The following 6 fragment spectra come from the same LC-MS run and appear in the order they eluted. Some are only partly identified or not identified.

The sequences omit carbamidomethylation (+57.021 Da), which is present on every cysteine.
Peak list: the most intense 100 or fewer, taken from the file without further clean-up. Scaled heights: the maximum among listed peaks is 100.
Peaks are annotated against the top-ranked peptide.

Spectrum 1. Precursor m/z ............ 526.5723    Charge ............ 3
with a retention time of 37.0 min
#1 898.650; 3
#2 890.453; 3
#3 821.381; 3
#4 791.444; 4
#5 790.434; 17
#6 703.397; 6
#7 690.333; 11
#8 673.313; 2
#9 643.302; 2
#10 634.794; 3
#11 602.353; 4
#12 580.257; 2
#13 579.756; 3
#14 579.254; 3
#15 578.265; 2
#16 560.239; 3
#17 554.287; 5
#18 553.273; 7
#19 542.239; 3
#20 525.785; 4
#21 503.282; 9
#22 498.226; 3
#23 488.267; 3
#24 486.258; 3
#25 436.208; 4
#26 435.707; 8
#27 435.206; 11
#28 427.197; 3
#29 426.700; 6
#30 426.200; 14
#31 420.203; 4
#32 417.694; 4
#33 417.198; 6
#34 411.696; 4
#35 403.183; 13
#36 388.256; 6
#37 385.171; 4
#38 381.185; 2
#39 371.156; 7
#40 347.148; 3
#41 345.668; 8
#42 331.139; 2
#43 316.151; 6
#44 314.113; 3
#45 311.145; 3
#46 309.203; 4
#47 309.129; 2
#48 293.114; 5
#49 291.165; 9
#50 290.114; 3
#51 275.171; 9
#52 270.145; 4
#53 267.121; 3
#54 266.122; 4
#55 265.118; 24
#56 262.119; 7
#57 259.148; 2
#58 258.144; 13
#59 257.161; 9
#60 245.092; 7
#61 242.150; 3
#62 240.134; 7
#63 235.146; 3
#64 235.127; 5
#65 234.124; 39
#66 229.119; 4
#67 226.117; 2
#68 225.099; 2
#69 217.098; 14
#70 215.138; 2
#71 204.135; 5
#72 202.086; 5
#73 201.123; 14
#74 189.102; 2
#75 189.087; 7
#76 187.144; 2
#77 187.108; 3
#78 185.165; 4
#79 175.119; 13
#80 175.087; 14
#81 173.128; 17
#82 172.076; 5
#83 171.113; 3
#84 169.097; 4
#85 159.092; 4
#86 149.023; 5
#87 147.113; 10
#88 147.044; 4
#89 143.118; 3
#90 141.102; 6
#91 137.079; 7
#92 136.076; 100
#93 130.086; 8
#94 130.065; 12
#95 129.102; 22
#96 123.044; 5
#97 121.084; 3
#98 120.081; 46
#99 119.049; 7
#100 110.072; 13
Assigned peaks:
129.102	y_1-H2O
130.086	y_1-NH3
136.076	imm Y
137.079	imm Y M+1
147.113	y_1
187.108	y_2-NH3
204.135	y_2
265.118	a_2
266.122	a_2 M+1
291.165	y_3
293.114	b_2
417.198	int. SLTD
426.200	y_8-H2O++
426.700	y_8-H2O++ M+1
435.206	y_8++
435.707	y_8++ M+1
436.208	y_8++ M+2
634.794	y_12-NH3++
643.302	y_12++
Assignment: YESLTDPSKLDSGK with a calcium ion in place of two protons (+37.947 Da) (unlocalised) [25%] / another sequence or form [75%]

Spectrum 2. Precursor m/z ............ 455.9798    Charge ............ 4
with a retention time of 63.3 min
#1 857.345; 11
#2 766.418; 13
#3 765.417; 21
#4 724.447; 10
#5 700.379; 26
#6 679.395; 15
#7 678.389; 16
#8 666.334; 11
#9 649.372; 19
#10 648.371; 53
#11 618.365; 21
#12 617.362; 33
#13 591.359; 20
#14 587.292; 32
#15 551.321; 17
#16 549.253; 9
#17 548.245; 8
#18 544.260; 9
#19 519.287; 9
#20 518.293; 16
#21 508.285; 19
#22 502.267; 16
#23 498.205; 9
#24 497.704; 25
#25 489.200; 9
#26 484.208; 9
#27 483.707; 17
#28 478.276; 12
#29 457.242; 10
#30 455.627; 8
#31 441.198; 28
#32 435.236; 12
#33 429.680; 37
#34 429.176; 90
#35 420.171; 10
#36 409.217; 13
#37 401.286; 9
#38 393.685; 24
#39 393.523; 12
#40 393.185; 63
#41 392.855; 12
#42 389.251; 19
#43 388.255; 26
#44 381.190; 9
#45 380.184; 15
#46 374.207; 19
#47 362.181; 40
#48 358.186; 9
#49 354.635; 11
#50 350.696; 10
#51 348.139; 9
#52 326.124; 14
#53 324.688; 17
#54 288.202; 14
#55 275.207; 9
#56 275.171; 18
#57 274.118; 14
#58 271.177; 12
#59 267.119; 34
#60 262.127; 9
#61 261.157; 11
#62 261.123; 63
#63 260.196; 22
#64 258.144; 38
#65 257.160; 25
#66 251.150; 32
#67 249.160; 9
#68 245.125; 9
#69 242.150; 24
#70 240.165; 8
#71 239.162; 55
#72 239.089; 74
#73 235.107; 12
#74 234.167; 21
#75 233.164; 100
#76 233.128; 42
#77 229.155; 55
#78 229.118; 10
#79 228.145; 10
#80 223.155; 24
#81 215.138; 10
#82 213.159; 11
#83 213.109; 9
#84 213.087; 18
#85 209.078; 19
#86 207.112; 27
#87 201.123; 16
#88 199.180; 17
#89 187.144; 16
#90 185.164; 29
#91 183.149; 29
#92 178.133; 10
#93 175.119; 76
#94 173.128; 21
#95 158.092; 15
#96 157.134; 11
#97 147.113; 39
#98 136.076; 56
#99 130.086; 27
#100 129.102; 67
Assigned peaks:
158.092	y_1-NH3
175.119	y_1
223.155	a_2
251.150	b_2
271.177	y_2-NH3
288.202	y_2
389.251	y_3
420.171	b_7-H2O++
429.176	b_7++
429.680	b_7++ M+1
497.704	b_8++
498.205	b_8++ M+1
518.293	y_4
617.362	y_5
618.365	y_5 M+1
857.345	b_7
Assignment: HLEINPDHPIVETLR + a calcium ion in place of two protons (+37.947 Da) (site open) [90%]
From protein: Heat shock protein HSP 90-beta (HSP90AB1, P08238)
Position in protein: 625-639
Taxon: Homo sapiens

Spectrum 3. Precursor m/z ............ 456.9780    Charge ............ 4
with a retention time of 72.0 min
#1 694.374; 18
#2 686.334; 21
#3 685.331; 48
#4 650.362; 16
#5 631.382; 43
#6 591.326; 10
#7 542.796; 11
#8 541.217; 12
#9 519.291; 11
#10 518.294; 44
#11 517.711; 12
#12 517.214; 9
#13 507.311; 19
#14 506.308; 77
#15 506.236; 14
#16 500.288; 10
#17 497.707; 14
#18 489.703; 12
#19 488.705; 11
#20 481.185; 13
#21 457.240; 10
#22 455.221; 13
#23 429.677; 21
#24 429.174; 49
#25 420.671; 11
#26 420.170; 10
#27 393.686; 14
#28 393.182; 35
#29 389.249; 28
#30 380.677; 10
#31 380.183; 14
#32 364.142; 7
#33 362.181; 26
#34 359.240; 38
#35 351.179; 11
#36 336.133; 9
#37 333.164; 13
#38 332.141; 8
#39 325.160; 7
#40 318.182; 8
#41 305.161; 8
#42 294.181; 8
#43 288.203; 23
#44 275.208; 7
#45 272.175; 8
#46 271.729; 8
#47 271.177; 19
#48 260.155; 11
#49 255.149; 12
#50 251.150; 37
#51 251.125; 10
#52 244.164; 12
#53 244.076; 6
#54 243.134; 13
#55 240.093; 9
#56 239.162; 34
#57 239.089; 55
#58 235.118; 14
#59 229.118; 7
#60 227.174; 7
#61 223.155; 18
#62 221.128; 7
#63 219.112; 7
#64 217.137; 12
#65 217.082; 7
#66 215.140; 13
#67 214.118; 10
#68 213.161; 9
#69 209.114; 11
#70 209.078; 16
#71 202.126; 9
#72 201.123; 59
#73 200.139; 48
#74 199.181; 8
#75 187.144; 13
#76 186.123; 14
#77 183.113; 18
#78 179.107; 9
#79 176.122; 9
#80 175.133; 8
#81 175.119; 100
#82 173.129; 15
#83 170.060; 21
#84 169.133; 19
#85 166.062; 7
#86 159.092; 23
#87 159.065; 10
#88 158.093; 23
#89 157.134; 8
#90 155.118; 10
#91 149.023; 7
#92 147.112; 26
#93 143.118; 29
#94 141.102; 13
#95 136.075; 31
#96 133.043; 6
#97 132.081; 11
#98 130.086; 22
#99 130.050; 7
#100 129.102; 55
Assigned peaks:
158.093	y_1-NH3
175.119	y_1
176.122	y_1 M+1
186.123	y_3-H2O++
223.155	a_2
251.150	b_2
271.177	y_2-NH3
288.203	y_2
332.141	b_8+++
389.249	y_3
420.170	b_7-H2O++
420.671	b_7-NH3++
429.174	b_7++
429.677	b_7++ M+1
488.705	b_8-H2O++
497.707	b_8++
500.288	y_4-H2O
518.294	y_4
541.217	b_9++
631.382	y_5
Assignment: HLEINPDHSIIETLR with a calcium ion in place of two protons (+37.947 Da) (unlocalised) [90%]
From protein: Heat shock protein HSP 90-alpha (HSP90AA1, P07900)
Position in protein: 633-647
Taxon: Homo sapiens

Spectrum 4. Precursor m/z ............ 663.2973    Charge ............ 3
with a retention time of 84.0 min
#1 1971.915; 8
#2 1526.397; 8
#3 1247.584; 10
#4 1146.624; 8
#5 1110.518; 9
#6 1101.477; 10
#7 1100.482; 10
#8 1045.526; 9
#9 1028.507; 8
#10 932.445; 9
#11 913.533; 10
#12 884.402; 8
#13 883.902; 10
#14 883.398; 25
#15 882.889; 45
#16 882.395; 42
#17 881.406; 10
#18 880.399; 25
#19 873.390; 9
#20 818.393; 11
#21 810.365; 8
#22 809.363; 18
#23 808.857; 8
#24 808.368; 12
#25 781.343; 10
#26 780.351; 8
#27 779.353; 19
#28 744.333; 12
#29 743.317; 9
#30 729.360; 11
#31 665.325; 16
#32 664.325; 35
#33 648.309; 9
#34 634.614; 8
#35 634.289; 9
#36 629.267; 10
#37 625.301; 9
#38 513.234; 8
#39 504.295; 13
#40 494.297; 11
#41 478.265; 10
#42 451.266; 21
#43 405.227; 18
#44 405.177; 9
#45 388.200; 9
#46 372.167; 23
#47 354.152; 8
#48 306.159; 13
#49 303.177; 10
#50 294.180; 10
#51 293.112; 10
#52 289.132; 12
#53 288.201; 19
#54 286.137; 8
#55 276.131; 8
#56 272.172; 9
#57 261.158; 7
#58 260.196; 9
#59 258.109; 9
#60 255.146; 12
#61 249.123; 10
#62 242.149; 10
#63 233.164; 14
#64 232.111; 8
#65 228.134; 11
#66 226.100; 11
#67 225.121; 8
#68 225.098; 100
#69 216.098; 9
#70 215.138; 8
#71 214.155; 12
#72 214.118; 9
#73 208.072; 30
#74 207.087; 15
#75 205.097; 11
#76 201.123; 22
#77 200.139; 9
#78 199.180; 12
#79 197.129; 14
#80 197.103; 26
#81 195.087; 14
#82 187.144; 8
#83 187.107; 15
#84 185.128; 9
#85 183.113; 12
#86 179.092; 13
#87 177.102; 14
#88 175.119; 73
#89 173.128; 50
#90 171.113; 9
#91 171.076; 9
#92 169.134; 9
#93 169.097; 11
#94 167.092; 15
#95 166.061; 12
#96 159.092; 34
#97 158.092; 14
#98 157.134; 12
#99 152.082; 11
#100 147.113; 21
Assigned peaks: no ion series assigned
Assignment: unknown

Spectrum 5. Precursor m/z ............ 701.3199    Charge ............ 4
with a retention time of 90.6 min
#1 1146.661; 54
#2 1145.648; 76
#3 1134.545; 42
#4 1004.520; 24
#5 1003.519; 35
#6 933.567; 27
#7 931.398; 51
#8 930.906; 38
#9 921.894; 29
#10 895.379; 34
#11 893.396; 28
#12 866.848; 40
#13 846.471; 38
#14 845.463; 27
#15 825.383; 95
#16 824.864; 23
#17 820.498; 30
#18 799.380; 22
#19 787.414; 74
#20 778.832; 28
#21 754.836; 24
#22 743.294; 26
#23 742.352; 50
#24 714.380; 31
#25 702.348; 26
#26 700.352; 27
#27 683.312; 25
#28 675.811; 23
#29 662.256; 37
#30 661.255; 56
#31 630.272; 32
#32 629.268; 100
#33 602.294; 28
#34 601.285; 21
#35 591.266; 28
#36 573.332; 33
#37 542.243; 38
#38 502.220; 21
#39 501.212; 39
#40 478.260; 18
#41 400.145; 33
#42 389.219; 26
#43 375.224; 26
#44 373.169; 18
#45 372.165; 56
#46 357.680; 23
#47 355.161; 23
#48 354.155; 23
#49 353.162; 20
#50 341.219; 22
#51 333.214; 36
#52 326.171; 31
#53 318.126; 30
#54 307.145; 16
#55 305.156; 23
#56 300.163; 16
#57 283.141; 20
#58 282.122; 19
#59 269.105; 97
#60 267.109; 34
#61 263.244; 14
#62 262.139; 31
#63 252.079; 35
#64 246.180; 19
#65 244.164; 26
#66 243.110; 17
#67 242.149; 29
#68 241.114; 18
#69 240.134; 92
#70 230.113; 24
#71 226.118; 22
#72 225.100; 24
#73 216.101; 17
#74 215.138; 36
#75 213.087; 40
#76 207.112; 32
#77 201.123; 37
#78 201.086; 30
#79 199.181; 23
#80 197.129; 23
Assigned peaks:
207.112	a_2
246.180	y_2
283.141	int. PAN
354.155	b_3-H2O
372.165	b_3
373.169	b_3 M+1
501.212	b_4
502.220	b_4 M+1
542.243	int. PANQM
602.294	y_5-NH3
629.268	b_5
630.272	b_5 M+1
742.352	b_6
754.836	b_13++
787.414	y_7
825.383	b_7-H2O
895.379	y_15++
921.894	y_16-H2O++
930.906	y_16++
Assignment: AYHEQLTVAEITNACFEPANQMVK plus a calcium ion in place of two protons (+37.947 Da), site not determined [40%] / another sequence or form [60%]

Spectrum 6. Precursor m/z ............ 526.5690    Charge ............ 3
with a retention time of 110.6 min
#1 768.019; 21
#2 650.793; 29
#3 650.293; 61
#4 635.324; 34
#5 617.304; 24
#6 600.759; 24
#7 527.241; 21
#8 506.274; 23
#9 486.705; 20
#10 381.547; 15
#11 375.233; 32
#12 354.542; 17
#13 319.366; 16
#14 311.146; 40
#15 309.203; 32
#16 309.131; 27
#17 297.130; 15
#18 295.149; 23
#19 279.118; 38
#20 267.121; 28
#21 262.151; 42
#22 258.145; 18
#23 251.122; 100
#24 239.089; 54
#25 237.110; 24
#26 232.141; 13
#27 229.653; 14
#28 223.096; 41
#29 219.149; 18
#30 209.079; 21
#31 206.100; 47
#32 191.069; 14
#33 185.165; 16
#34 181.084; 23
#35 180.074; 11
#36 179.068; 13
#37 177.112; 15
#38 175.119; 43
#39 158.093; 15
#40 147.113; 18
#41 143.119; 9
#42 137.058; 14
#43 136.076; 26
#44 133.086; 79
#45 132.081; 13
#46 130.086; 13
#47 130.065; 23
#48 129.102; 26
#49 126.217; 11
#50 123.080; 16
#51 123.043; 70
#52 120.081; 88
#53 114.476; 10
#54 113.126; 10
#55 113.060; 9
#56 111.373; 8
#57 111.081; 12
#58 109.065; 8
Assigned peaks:
120.081	imm F
158.093	y_1-NH3
175.119	y_1
251.122	a_2
262.151	y_2
279.118	b_2
375.233	y_3
486.705	y_8++
506.274	y_4
600.759	y_10++
617.304	y_5-H2O
635.324	y_5
650.293	y_11++
650.793	y_11++ M+1
Assignment: MFVLDEADEMLSR with a sodium ion in place of a proton (+21.982 Da); the site is not settled [90%]

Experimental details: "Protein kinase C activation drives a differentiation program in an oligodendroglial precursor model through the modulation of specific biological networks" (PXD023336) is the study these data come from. Sample from Homo sapiens. The sample: strain: MO3.13 oligodendroglial cell line; material: cells; treatment: untreated control; medium: DMEM high glucose with 10% FBS. The proteins were cleaved with trypsin. Instrument: Q Exactive (fragmentation by HCD).